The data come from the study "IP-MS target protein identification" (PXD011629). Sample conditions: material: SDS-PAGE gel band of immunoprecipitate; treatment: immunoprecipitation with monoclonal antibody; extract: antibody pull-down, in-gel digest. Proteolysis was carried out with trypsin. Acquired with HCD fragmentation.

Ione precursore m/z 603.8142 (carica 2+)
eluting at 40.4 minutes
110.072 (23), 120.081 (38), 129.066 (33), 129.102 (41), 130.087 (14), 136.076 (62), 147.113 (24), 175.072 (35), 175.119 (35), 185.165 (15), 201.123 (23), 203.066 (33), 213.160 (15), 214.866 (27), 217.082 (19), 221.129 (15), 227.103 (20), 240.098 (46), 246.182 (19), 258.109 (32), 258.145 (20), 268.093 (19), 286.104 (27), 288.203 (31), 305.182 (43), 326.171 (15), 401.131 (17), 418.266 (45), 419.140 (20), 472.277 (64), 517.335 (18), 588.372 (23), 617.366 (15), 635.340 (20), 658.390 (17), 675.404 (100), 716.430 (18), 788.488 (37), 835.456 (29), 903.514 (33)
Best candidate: DSTDISAVLGTK (confidence 0.99)
Mods: none; Matched intensity: 51%; From protein: Transforming acidic coiled-coil-containing protein 1 (TACC1, O75410); Organism: Homo sapiens; Precursor neutral mass: 1205.614 Da
Labelled peaks: 147.113: y1 +K; 305.182: y3 +GT; 418.266: y4 +L; 517.335: y5 +V; 588.372: y6 +A; 675.404: y7 +S; 788.488: y8 +I; 903.514: y9 +D; 203.066: b2 +DS; 419.140: b4 +TD; 129.102: y1-18; 130.087: y1-17; 286.104: b3-18; 401.131: b4-18; 175.072: a2; 185.165: int(VL-28); 201.123: int(IS); 213.160: int(VL); 217.082: int(TD); 258.145: int(SAV)